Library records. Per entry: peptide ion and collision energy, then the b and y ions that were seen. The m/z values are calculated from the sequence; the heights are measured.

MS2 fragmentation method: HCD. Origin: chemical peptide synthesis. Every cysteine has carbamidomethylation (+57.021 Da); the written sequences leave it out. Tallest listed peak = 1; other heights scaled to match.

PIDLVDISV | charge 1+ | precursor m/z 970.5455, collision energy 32
(205.1183 0.02) [y2]
(211.1441 0.13) [b2]
(326.1711 1.00) [b3]
(439.2551 0.75) [b4]
(538.3235 0.23) [b5]
(653.3505 0.77) [b6]
(766.4345 0.06) [b7]
(853.4666 0.02) [b8]

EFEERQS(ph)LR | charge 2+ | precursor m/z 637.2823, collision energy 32
(175.1190 0.69) [y1]
(277.1183 0.16) [b2]
(288.2030 1.00) [y2]
(370.1842 0.07) [y5^2]
(434.7055 0.09) [y6^2]
(455.2014 0.07) [y3]
(572.7610 0.09) [y8^2]
(583.2599 0.03) [y4]
(691.3046 0.16) [b5]
(739.3611 0.05) [y5]
(819.3632 0.07) [b6]
(868.4037 0.05) [y6]
(997.4462 0.05) [y7]

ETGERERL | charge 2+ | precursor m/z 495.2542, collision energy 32
(132.1019 0.08) [y1]
(231.0975 0.06) [b2]
(287.1770 0.23) [y4^2]
(288.2030 0.15) [y2]
(351.6983 0.02) [y5^2]
(380.2090 0.07) [y6^2]
(417.2456 0.13) [y3]
(429.7068 1.00) [b7^2]
(430.7329 0.71) [y7^2]
(573.2627 0.05) [b5]
(702.3053 0.12) [b6]

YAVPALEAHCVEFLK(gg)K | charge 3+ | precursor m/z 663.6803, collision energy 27
(147.1128 0.02) [y1]
(235.1077 0.39) [b2]
(334.1761 0.07) [b3]
(389.2507 0.05) [y2]
(502.3347 0.02) [y3]
(587.8055 0.01) [y8^2]
(649.4032 0.01) [y4]
(687.8453 0.02) [y10^2]
(744.3926 0.05) [b7]
(778.4457 0.02) [y5]
(779.9059 0.05) [y12^2]
(800.8951 0.01) [b14^2]
(828.4323 1.00) [y13^2]
(877.5142 0.02) [y6]
(877.9666 0.10) [y14^2]
(913.4851 0.04) [y15^2]
(1037.5448 0.02) [y7]
(1174.6038 0.03) [y8]
(1245.6409 0.02) [y9]

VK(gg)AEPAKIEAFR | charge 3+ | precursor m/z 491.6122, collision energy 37
(175.1190 0.20) [y1]
(318.1792 0.01) [y5^2]
(322.1874 0.07) [y2]
(342.2136 0.05) [b2]
(382.2267 0.12) [y6^2]
(393.2245 0.39) [y3]
(413.2507 0.05) [b3]
(417.7452 0.06) [y7^2]
(466.2716 0.46) [y8^2]
(522.2671 0.92) [y4]
(530.7929 0.02) [y9^2]
(542.2933 0.18) [b4]
(566.3115 0.08) [y10^2]
(635.3511 1.00) [y5]
(687.3804 0.06) [y11^2]
(710.3832 0.08) [b6]
(763.4461 0.39) [y6]
(834.4832 0.25) [y7]
(931.5359 0.66) [y8]
(1060.5786 0.12) [y9]
(1131.6157 0.09) [y10]

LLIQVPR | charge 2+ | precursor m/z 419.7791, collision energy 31
(175.1190 0.05) [y1]
(227.1754 0.26) [b2]
(272.1717 0.15) [y2]
(306.6950 0.01) [y5^2]
(371.2401 0.21) [y3]
(499.2987 0.60) [y4]
(612.3828 1.00) [y5]
(725.4669 0.21) [y6]

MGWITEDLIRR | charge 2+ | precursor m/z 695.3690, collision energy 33
(175.1190 1.00) [y1]
(189.0692 0.09) [b2]
(336.7112 0.09) [y5^2]
(375.1485 0.83) [b3]
(401.2325 0.09) [y6^2]
(444.3041 0.04) [y3]
(451.7563 0.13) [y7^2]
(488.2326 0.13) [b4]
(508.2984 0.17) [y8^2]
(557.3882 0.52) [y4]
(589.2803 0.04) [b5]
(601.3380 0.22) [y9^2]
(629.8488 0.22) [y10^2]
(672.4152 0.22) [y5]
(801.4577 0.09) [y6]
(833.3498 0.09) [b7]
(902.5054 0.30) [y7]
(1015.5895 0.09) [y8]
(1215.6190 0.22) [b10]

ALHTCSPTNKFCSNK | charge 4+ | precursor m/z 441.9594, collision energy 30
(131.0815 0.03) [y2^2]
(147.1128 0.20) [y1]
(185.1284 0.03) [b2]
(261.1557 0.09) [y2]
(292.1365 0.07) [b5^2]
(322.1874 0.18) [b3]
(335.6525 0.02) [b6^2]
(348.1878 0.15) [y3]
(365.8466 0.34) [y9^3]
(392.1945 0.07) [y6^2]
(423.2350 0.14) [b4]
(449.2160 0.27) [y7^2]
(491.7242 0.02) [b9^2]
(499.7398 0.56) [y8^2]
(508.2184 0.24) [y4]
(527.5696 0.03) [y13^3]
(548.2662 1.00) [y9^2]
(565.2643 0.13) [y14^3]
(583.2657 0.25) [b5]
(591.7822 0.08) [y10^2]
(655.2868 0.48) [y5]
(670.2977 0.15) [b6]
(722.3214 0.07) [y12^2]
(783.3818 0.16) [y6]
(897.4247 0.20) [y7]
(982.4411 0.02) [b9]
(998.4724 0.17) [y8]

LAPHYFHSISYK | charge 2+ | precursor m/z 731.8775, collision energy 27
(147.1128 0.04) [y1]
(185.1284 0.02) [b2]
(310.1761 0.02) [y2]
(397.2082 0.05) [y3]
(419.2401 0.02) [b4]
(510.2922 0.02) [y4]
(577.2931 0.05) [b10^2]
(582.3035 0.03) [b5]
(591.2905 0.09) [y9^2]
(597.3243 0.04) [y5]
(639.8170 1.00) [y10^2]
(675.3355 0.07) [y11^2]
(729.3719 0.01) [b6]
(734.3832 0.04) [y6]
(866.4308 0.02) [b7]
(881.4516 0.07) [y7]
(953.4628 0.01) [b8]
(1044.5149 0.14) [y8]
(1066.5469 0.02) [b9]
(1153.5789 0.06) [b10]
(1181.5739 0.04) [y9]
(1278.6266 0.04) [y10]

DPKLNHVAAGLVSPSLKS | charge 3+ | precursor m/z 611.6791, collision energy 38
(106.0499 0.05) [y1]
(213.0870 0.10) [b2]
(234.1448 0.66) [y2]
(266.1605 0.13) [y5^2]
(309.6765 0.03) [y6^2]
(341.1819 0.06) [b3]
(347.2289 0.18) [y3]
(353.1876 0.74) [b6^2]
(402.7218 0.23) [b7^2]
(434.2609 0.12) [y4]
(438.2403 0.18) [b8^2]
(454.2660 0.09) [b4]
(473.7589 0.07) [b9^2]
(502.2696 0.31) [b10^2]
(531.3137 1.00) [y5]
(558.8116 0.22) [b11^2]
(568.3090 0.20) [b5]
(608.3458 0.08) [b12^2]
(618.3457 0.67) [y6]
(633.3643 0.03) [y13^2]
(651.8619 0.04) [b13^2]
(705.3679 0.59) [b6]
(717.4141 0.26) [y7]
(804.4363 0.07) [b7]
(830.4982 0.08) [y8]
(887.5197 0.25) [y9]
(946.5105 0.03) [b9]
(958.5568 0.21) [y10]
(1003.5320 0.10) [b10]
(1029.5939 0.38) [y11]
(1116.6160 0.09) [b11]
(1128.6624 0.04) [y12]
(1215.6844 0.03) [b12]

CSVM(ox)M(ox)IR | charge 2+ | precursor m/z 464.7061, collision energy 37
(175.1190 1.00) [y1]
(248.0699 0.73) [b2]
(288.2030 0.45) [y2]
(291.6405 0.05) [y4^2]
(341.1747 0.08) [y5^2]
(347.1384 0.25) [b3]
(435.2384 0.58) [y3]
(494.1738 0.08) [b4]
(582.2738 0.83) [y4]
(681.3422 0.32) [y5]
(768.3743 0.22) [y6]

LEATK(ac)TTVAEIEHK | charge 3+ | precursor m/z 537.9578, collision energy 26
(147.1128 0.06) [y1]
(243.1339 0.35) [b2]
(284.1717 0.06) [y2]
(314.1711 0.02) [b3]
(363.6927 0.06) [y6^2]
(413.2269 0.06) [y7^2]
(463.7507 0.01) [y8^2]
(514.2745 0.04) [y9^2]
(526.2984 0.08) [y4]
(599.3273 0.14) [y10^2]
(649.8512 0.19) [y11^2]
(655.3409 0.12) [y5]
(685.3698 1.00) [y12^2]
(686.3719 0.02) [b6]
(726.3781 0.28) [y6]
(749.8910 0.30) [y13^2]
(787.4196 0.02) [b7]
(825.4465 0.10) [y7]
(926.4942 0.12) [y8]
(1027.5419 0.13) [y9]

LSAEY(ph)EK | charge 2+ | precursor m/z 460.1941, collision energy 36
(147.1128 0.20) [y1]
(201.1234 0.27) [b2]
(276.1554 0.19) [y2]
(519.1851 0.84) [y3]
(648.2277 0.42) [y4]
(719.2648 0.83) [y5]
(806.2968 1.00) [y6]

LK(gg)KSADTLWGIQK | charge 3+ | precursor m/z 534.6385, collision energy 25
(147.1128 0.14) [y1]
(275.1714 0.05) [y2]
(316.1818 0.12) [y5^2]
(321.7003 0.02) [b5^2]
(356.2292 0.07) [b2]
(372.7238 0.06) [y6^2]
(379.2138 0.16) [b6^2]
(388.2554 0.02) [y3]
(429.7376 0.16) [b7^2]
(445.2769 0.40) [y4]
(486.2797 0.29) [b8^2]
(579.3193 0.13) [b9^2]
(607.8300 0.11) [b10^2]
(623.8431 0.08) [y11^2]
(631.3562 1.00) [y5]
(642.3933 0.06) [b5]
(664.3721 0.08) [b11^2]
(728.4014 0.06) [b12^2]
(744.4403 0.24) [y6]
(744.9121 0.15) [y12^2]
(757.4203 0.12) [b6]
(845.4880 0.10) [y7]
(858.4680 0.14) [b7]
(960.5149 0.04) [y8]
(971.5520 0.19) [b8]